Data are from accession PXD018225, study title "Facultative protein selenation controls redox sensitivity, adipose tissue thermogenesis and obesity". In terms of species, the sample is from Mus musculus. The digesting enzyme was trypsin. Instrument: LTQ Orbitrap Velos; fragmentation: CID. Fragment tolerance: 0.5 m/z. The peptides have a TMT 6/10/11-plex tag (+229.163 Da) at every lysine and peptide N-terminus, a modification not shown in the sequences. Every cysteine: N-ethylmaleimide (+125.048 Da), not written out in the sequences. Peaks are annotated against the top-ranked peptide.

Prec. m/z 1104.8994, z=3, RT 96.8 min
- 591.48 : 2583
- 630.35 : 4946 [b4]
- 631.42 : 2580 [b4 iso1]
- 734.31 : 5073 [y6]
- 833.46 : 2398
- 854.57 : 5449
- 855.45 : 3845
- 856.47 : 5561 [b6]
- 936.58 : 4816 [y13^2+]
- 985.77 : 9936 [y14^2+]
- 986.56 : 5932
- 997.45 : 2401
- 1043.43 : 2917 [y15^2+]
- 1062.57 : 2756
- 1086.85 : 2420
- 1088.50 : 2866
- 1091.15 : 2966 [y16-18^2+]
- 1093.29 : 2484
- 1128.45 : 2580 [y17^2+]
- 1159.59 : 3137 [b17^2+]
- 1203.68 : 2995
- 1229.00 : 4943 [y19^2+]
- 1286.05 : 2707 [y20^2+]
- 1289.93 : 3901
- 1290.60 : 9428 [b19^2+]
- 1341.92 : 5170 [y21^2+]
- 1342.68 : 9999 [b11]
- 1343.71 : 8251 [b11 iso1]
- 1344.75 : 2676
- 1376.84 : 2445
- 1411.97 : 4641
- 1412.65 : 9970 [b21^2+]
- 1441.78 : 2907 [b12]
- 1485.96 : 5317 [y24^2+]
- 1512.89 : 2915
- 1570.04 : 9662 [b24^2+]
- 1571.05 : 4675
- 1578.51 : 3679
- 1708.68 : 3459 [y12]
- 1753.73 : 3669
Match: ITADLLSNGIDVYPQ[+0.9840]KEFDEDAEDR
Assignment confidence: 0.75
Other contenders: ITADLLSNGIDVYPQKEFDEDAEDR selected as M+1 [0.05]
Precursor neutral mass: 3311.676 Da